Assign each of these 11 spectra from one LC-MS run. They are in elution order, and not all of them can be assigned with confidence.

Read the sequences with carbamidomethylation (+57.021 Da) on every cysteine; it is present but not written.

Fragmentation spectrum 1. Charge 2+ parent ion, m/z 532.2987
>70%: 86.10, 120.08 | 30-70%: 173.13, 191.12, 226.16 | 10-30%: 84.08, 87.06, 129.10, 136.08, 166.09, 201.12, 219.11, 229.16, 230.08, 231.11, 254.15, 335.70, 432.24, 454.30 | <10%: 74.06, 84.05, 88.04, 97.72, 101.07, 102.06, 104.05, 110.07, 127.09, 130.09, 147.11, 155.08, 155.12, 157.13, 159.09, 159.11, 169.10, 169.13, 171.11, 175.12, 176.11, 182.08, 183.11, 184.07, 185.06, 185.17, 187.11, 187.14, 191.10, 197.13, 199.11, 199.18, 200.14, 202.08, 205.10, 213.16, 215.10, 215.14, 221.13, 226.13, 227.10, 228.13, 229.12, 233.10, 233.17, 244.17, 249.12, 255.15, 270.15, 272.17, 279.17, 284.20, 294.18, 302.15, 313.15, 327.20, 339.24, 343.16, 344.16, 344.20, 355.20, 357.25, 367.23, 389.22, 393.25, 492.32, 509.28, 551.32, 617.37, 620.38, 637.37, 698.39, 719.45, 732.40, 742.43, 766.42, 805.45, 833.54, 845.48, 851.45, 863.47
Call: SLPEKPVFF, probability 65% or something unlisted, probability 35%
Ion assignments: 166.09 -> y1, 313.15 -> y2, 509.28 -> y4, 637.37 -> y5, 766.42 -> y6, 863.47 -> y7, 432.24 -> y7^2, 201.12 -> b2, 183.11 -> b2-H2O, 173.13 -> a2, 344.20 -> internal PVF, 355.20 -> internal PEK, 551.32 -> internal PEKPV, 698.39 -> internal PEKPVF, 84.05 -> E-H2O immonium, 84.08 -> K-NH3 immonium, 86.10 -> L/I immonium, 102.06 -> E immonium, 120.08 -> F immonium

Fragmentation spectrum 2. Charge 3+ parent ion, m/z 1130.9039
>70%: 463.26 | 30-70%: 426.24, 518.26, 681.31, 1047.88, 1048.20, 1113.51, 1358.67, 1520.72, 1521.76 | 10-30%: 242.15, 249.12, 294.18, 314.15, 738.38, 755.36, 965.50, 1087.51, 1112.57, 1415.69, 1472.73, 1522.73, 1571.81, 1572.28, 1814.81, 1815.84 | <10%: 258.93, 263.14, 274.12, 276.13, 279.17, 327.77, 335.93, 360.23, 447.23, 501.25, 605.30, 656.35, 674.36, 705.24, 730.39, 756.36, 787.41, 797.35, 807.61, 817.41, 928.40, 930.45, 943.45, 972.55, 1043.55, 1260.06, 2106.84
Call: TFPTLNPATEEKICDVSEADKADVDIAVAAAK at M+1, probability 90%
Ion assignments: 360.23 -> y4, 972.55 -> y10, 1043.55 -> y11, 787.41 -> y16^2, 1358.67 -> y26^2, 1415.69 -> y27^2, 249.12 -> b2, 447.23 -> b4, 674.36 -> b6, 656.35 -> b6-H2O, 943.45 -> b17-H2O^2

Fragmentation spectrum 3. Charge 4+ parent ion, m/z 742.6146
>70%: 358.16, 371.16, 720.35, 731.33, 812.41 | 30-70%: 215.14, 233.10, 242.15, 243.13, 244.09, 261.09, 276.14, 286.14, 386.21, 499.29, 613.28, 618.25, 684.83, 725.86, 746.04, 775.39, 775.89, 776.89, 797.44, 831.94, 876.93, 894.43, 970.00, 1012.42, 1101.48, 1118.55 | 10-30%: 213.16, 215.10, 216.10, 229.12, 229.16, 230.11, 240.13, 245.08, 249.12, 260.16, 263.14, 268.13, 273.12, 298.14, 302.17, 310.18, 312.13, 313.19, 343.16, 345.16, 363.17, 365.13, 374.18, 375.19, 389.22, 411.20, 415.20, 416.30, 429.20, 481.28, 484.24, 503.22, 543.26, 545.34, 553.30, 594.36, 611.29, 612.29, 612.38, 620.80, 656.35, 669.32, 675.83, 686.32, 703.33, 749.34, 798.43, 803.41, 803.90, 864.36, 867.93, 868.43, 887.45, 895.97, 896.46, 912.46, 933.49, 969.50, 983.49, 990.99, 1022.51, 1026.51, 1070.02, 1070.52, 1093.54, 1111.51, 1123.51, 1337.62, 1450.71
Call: MELEDLPSADLEALAEQQADHDELRK at M+1, probability 99%
Ion assignments: 416.30 -> y3, 545.34 -> y4, 797.44 -> y6, 912.46 -> y7, 983.49 -> y8, 684.83 -> y11^2, 720.35 -> y12^2, 776.89 -> y13^2, 812.41 -> y14^2, 876.93 -> y15^2, 990.99 -> y17^2, 1026.51 -> y18^2, 1070.02 -> y19^2, 1118.55 -> y20^2, 746.04 -> y20^3, 261.09 -> b2, 374.18 -> b3, 503.22 -> b4, 618.25 -> b5, 731.33 -> b6, 1101.48 -> b10, 1093.54 -> y9-H2O, 675.83 -> y11-H2O^2, 803.41 -> y14-H2O^2, 803.90 -> y14-NH3^2, 867.93 -> y15-H2O^2, 233.10 -> a2, 703.33 -> a6, 358.16 -> internal LED, 371.16 -> internal PSAD, 429.20 -> internal ADLE, 484.24 -> internal PSADL, 613.28 -> internal PSADLE, 868.43 -> y15-H2O^2 13C, 1070.52 -> y19^2 13C

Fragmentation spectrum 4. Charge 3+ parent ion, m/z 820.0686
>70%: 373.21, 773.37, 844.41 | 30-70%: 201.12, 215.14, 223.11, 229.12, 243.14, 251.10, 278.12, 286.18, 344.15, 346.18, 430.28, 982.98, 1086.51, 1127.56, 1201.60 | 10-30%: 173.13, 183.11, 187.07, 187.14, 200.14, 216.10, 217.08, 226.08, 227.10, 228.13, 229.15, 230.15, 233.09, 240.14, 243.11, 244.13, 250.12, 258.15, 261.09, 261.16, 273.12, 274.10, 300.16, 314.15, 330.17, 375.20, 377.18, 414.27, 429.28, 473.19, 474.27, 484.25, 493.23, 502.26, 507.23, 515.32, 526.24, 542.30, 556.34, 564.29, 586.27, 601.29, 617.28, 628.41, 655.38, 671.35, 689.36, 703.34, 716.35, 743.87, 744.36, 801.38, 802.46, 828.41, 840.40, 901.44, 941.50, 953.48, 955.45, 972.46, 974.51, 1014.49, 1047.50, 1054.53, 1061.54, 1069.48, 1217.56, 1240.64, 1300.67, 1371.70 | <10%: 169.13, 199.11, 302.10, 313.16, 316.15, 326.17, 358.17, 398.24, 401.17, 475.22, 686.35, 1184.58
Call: IDDLEKNIGELMNQAGVDEPEK at M+1, probability 99%
Ion assignments: 373.21 -> y3, 617.28 -> y5, 716.35 -> y6, 773.37 -> y7, 844.41 -> y8, 972.46 -> y9, 1086.51 -> y10, 1217.56 -> y11, 229.12 -> b2, 344.15 -> b3, 586.27 -> b5, 828.41 -> b7, 941.50 -> b8, 1127.56 -> b10, 564.29 -> b10^2, 1240.64 -> b11, 1371.70 -> b12, 686.35 -> b12^2, 258.15 -> y2-H2O, 484.25 -> y4-H2O, 955.45 -> y9-NH3, 1069.48 -> y10-NH3, 201.12 -> a2, 316.15 -> a3, 228.13 -> internal AGV, 300.16 -> internal IGE, 401.17 -> internal GVDE, 473.19 -> internal DDLE

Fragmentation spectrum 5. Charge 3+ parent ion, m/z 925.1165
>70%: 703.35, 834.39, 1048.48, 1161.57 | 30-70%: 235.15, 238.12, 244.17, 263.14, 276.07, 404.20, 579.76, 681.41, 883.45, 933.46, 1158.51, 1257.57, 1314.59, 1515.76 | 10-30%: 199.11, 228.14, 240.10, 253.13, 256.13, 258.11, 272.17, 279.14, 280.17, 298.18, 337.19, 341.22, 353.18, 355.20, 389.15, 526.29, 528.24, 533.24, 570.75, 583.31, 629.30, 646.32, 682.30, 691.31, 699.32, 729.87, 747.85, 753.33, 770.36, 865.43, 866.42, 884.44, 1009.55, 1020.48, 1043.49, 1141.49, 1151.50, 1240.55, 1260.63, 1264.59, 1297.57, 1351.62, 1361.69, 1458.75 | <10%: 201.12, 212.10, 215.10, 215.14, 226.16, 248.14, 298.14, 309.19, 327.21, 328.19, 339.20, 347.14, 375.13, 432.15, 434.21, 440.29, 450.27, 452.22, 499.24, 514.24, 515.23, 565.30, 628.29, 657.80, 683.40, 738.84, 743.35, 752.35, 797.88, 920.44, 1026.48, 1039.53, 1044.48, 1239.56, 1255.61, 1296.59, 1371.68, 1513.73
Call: QFTHNAALCDVGPTVLDVMGLECPK at M+1, probability 99%
Ion assignments: 244.17 -> y2, 404.20 -> y3, 533.24 -> y4, 646.32 -> y5, 703.35 -> y6, 834.39 -> y7, 933.46 -> y8, 1048.48 -> y9, 1161.57 -> y10, 1260.63 -> y11, 1361.69 -> y12, 1458.75 -> y13, 729.87 -> y13^2, 1515.76 -> y14, 865.43 -> y16^2, 514.24 -> b4, 628.29 -> b5, 699.32 -> b6, 770.36 -> b7, 883.45 -> b8, 1043.49 -> b9, 1158.51 -> b10, 579.76 -> b10^2, 1257.57 -> b11, 629.30 -> b11^2, 1314.59 -> b12, 657.80 -> b12^2, 920.44 -> b17^2, 226.16 -> y2-H2O, 515.23 -> y4-H2O, 682.30 -> b6-NH3, 752.35 -> b7-H2O, 753.33 -> b7-NH3, 866.42 -> b8-NH3, 1141.49 -> b10-NH3, 570.75 -> b10-H2O^2, 1239.56 -> b11-H2O, 1240.55 -> b11-NH3, 1296.59 -> b12-H2O, 1297.57 -> b12-NH3, 747.85 -> b14-H2O^2, 797.88 -> b15-NH3^2, 1026.48 -> b19-H2O^2, 248.14 -> a2, 199.11 -> internal PT, 201.12 -> internal TV, 215.10 -> internal DV, 238.12 -> internal GPT-H2O, 256.13 -> internal GPT, 276.07 -> internal CD, 280.17 -> internal PTV-H2O, 298.18 -> internal PTV, 328.19 -> internal VLD, 355.20 -> internal VGPT, 375.13 -> internal CDV, 389.15 -> internal LCD, 432.15 -> internal CDVG, 526.29 -> internal PTVLD

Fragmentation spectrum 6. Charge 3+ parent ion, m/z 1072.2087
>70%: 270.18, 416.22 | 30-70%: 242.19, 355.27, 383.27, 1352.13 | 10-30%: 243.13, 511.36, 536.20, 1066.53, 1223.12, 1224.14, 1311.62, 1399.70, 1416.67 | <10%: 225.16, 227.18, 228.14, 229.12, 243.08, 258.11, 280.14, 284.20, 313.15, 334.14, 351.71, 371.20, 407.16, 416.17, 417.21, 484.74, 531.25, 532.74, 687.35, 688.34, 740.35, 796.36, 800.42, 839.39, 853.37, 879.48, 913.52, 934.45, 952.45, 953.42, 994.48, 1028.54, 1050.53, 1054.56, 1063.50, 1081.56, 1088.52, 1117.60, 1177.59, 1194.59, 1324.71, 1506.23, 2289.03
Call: VGILKPDEDILMYTGQEFNSYIRDPDGK at M+1, probability 90%
Ion assignments: 416.22 -> y4, 531.25 -> y5, 687.35 -> y6, 800.42 -> y7, 1050.53 -> y9, 1352.13 -> y23^2, 270.18 -> b3, 383.27 -> b4, 511.36 -> b5, 1399.70 -> b24^2, 242.19 -> a3, 355.27 -> a4, 227.18 -> internal IL, 229.12 -> internal DI, 258.11 -> internal QE, 284.20 -> internal GIL

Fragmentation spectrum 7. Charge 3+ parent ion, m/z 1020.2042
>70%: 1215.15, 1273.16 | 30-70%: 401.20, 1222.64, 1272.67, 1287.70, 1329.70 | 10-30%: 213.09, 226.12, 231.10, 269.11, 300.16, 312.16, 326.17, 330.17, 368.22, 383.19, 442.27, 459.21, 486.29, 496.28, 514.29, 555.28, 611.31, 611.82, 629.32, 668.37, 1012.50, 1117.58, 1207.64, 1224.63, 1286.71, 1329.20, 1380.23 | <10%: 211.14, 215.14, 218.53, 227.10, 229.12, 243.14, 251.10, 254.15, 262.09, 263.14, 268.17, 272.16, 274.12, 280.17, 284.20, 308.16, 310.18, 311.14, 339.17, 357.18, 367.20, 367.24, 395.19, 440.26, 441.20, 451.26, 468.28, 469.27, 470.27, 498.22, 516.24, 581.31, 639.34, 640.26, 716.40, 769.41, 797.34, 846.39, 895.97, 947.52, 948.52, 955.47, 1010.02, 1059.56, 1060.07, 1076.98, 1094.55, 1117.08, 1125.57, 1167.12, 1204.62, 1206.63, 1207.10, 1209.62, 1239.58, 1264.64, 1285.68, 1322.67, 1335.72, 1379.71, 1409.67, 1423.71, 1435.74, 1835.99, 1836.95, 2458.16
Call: GLETLDPVDVLDRGGGQLPLGGTELTSGYK at M+1, probability 99%
Ion assignments: 310.18 -> y2, 367.20 -> y3, 555.28 -> y5, 668.37 -> y6, 955.47 -> y9, 1012.50 -> y10, 1125.57 -> y11, 1222.64 -> y12, 611.82 -> y12^2, 1335.72 -> y13, 895.97 -> y18^2, 1010.02 -> y20^2, 1059.56 -> y21^2, 1117.08 -> y22^2, 1215.15 -> y24^2, 1272.67 -> y25^2, 1329.20 -> y26^2, 1379.71 -> y27^2, 300.16 -> b3, 401.20 -> b4, 514.29 -> b5, 629.32 -> b6, 769.41 -> b15^2, 326.17 -> y6-NH3^2, 1204.62 -> y12-H2O, 1206.63 -> y24-NH3^2, 1435.74 -> y28-NH3^2, 383.19 -> b4-H2O, 496.28 -> b5-H2O, 611.31 -> b6-H2O, 272.16 -> a3, 486.29 -> a5, 211.14 -> internal LP, 213.09 -> internal DP, 215.14 -> internal TL, 229.12 -> internal LD, 231.10 -> internal ET, 243.14 -> internal LE, 268.17 -> internal PLG, 312.16 -> internal DPV, 330.17 -> internal TLD, 459.21 -> internal ETLD, 639.34 -> internal PVDVLD, 1117.58 -> y22^2 13C, 1329.70 -> y26^2 13C

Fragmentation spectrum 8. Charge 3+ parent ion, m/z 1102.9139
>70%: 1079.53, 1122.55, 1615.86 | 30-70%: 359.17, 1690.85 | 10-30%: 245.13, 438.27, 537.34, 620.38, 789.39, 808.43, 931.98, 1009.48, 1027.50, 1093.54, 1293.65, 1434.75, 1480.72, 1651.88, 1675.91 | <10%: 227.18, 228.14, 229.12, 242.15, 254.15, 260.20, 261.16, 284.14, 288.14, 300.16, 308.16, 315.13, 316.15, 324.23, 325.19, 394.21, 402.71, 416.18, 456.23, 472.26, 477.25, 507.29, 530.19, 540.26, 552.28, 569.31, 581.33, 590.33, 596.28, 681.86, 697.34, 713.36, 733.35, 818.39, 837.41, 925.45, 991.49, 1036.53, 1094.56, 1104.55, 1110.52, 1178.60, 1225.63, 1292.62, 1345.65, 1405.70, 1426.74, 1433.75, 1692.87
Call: KYGITDEMALPFNPIPIINVPGYGDLCAVK at M+1, probability 90%
Ion assignments: 477.25 -> y4, 590.33 -> y5, 925.45 -> y8, 1079.53 -> y10, 540.26 -> y10^2, 1178.60 -> y11, 1292.62 -> y12, 1405.70 -> y13, 1615.86 -> y15, 808.43 -> y15^2, 1009.48 -> b9, 1122.55 -> b10, 1480.72 -> b13, 789.39 -> b14^2, 1690.85 -> b15, 1104.55 -> b10-H2O, 837.41 -> b15-NH3^2, 1094.56 -> a10, 227.18 -> internal II, 228.14 -> internal IN, 229.12 -> internal DL, 245.13 -> internal PF, 254.15 -> internal VPG, 324.23 -> internal IPI, 325.19 -> internal NPI, 359.17 -> internal PFN, 438.27 -> internal PIIN, 456.23 -> internal PFNP, 537.34 -> internal PIINV, 569.31 -> internal PFNPI

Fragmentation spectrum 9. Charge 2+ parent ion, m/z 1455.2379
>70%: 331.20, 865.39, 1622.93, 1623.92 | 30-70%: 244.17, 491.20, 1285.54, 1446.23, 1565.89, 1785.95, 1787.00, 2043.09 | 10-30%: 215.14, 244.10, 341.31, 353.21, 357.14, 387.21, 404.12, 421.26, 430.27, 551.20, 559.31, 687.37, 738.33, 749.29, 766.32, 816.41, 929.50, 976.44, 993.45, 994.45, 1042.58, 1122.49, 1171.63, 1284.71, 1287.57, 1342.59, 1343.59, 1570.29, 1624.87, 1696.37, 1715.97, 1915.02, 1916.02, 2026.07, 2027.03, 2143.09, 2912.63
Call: SKCDQFVQEYGPALIEILEQEVSPK at M+2, probability 99%
Ion assignments: 244.17 -> y2, 331.20 -> y3, 430.27 -> y4, 559.31 -> y5, 687.37 -> y6, 816.41 -> y7, 929.50 -> y8, 1042.58 -> y9, 1171.63 -> y10, 1284.71 -> y11, 1565.89 -> y14, 1622.93 -> y15, 1785.95 -> y16, 1915.02 -> y17, 2043.09 -> y18, 491.20 -> b4, 766.32 -> b6, 865.39 -> b7, 993.45 -> b8, 1122.49 -> b9, 1285.54 -> b10, 1342.59 -> b11, 2026.07 -> y18-NH3, 749.29 -> b6-NH3, 976.44 -> b8-NH3, 738.33 -> a6, 244.10 -> internal DQ, 404.12 -> internal CDQ, 551.20 -> internal CDQF, 994.45 -> b8 13C, 1343.59 -> b11 13C, 1916.02 -> y17 13C

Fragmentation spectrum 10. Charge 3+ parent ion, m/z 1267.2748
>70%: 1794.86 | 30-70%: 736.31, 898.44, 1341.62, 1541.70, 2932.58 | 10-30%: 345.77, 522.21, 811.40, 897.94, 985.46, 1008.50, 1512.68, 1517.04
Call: CVFDVDPEEGLTLTELWPGVSIQEVQTSTGCGFK at M+1, probability 60% or something unlisted, probability 40%
Ion assignments: 985.46 -> y9, 1341.62 -> y12, 1541.70 -> y14, 1794.86 -> y17, 897.94 -> y17^2, 522.21 -> b4, 736.31 -> b6, 898.44 -> y17^2 13C

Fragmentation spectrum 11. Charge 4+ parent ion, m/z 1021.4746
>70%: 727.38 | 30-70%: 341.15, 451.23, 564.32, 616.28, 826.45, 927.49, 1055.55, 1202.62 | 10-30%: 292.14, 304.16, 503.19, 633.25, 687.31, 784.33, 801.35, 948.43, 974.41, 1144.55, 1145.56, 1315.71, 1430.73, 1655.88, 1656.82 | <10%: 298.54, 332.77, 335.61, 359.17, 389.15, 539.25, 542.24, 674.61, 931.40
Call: MQENIANFLNACQEEPFNCNPQDLFQTVYLFER at M+3, probability 90% or MQENIANFLN(deam)ACQEEPFNCNPQDLFQTVYLFER at M+2, probability 5%
A deamidated peptide is hard to tell from a heavier isotope of the unmodified one.
Ion assignments for the first candidate: 304.16 -> y2, 451.23 -> y3, 564.32 -> y4, 727.38 -> y5, 826.45 -> y6, 927.49 -> y7, 1055.55 -> y8, 1202.62 -> y9, 1315.71 -> y10, 1430.73 -> y11, 1144.55 -> y18^2, 389.15 -> b3, 503.19 -> b4, 616.28 -> b5, 687.31 -> b6, 801.35 -> b7, 948.43 -> b8, 784.33 -> b7-NH3, 931.40 -> b8-NH3, 341.15 -> internal PQD, 359.17 -> internal PFN, 633.25 -> internal PFNCN

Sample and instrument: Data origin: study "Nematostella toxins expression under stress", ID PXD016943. Organism: Nematostella vectensis. Sample details: material: whole polyps (3 females pooled); strain: North Carolina population; treatment: control (20 °C, normal conditions). Proteolytic enzyme: trypsin. The fragmentation method was HCD, and the measurements were made on Q Exactive.